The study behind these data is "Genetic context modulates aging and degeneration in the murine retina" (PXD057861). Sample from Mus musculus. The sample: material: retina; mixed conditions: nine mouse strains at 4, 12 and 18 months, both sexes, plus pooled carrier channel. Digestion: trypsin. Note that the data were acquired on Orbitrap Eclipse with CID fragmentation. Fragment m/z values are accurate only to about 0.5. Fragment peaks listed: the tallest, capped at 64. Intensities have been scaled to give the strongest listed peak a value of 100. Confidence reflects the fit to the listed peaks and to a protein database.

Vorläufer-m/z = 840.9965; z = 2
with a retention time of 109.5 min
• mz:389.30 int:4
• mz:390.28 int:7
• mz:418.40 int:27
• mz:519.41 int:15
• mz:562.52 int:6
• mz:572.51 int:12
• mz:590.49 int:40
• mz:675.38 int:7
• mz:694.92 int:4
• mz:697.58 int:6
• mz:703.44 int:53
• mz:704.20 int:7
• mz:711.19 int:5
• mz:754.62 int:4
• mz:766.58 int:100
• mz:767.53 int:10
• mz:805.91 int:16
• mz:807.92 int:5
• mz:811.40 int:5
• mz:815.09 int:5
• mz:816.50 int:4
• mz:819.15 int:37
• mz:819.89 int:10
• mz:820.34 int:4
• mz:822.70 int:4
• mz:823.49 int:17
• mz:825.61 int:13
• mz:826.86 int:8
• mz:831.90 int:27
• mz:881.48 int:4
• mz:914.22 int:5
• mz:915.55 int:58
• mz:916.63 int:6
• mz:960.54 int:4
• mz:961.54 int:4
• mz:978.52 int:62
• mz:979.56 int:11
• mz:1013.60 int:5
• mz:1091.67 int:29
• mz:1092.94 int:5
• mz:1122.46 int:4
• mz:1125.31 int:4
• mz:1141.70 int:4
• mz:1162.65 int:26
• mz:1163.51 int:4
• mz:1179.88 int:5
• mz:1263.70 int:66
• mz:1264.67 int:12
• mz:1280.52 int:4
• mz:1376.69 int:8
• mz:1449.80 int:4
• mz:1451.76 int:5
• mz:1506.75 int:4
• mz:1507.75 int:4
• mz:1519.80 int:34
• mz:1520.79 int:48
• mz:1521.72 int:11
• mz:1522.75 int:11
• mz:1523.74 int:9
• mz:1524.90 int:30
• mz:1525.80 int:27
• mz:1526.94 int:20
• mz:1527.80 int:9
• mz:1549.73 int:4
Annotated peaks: y3+ +TLR = 389.30; y6+ +YTL = 766.58; y7+ +D = 881.48; y8+ +P = 978.52; y9+ +L = 1091.67; y10+ +A = 1162.65; y11+ +T = 1263.70; b1+ +(+304.21)-L = 418.40; b2+ +T = 519.41; b3+ +A = 590.49; b4+ +L = 703.44; b6+ +PD = 915.55; y8-H2O+ = 960.54; b3-H2O+ = 572.51; a1+ = 390.28; a3+ = 562.52; precursor-H2O++ = 831.90; y6+ M+1 = 767.53; b6+ M+1 = 916.63; y8+ M+1 = 979.56; y10+ M+1 = 1163.51; y11+ M+1 = 1264.67
Peptide matches:
- (+304.21)-LTALPDYTLTLR (almost certain)
Mods: a TMTpro tag on the N-terminus; Formula: C71[13C]7H130N16[15N]2O22; Matched intensity: 58%; Bond coverage: 7 of 11; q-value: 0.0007; Neutral mass: 1679.978 Da; Stretches of unproven order: Y7-L9, T10-R12